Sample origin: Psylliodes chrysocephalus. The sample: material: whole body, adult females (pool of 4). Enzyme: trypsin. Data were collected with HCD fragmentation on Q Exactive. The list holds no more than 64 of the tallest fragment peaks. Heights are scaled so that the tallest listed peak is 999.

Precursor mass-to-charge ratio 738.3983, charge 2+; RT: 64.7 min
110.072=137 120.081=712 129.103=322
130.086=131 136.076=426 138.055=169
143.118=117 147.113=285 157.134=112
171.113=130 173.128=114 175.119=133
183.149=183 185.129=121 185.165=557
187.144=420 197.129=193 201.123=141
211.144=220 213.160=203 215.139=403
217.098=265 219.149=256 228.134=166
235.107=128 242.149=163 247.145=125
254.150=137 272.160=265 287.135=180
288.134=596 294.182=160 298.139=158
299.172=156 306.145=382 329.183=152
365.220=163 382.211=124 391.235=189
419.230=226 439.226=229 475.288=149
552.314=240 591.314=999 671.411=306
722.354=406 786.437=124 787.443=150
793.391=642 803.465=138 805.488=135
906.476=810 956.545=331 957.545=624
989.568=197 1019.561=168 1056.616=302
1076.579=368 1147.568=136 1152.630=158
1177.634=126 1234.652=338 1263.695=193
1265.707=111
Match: GAIGTGILAMPEAFK
Match confidence: secure
Not ruled out: none
Precursor error: -2.3 ppm; Bonds covered: 11 of 14; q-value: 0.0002; From protein: Amino acid transporter transmembrane domain-containing protein (PSYICH_LOCUS2572, A0A9P0G3U7); Protein positions: 57-71
Marked peaks:
  147.113 y1
  294.182 y2
  365.220 y3
  591.314 y5
  722.354 y6
  793.391 y7
  906.476 y8
  1019.561 y9
  1076.579 y10
  1177.634 y11
  1234.652 y12
  242.149 b3
  299.172 b4
  129.103 y1-H2O
  130.086 y1-NH3
  382.211 b5-H2O
  439.226 b6-H2O
  552.314 b7-H2O
  254.150 int IGT-H2O
  272.160 int IGT
  298.139 int PEA
  329.183 int IGTG
  120.081 immonium F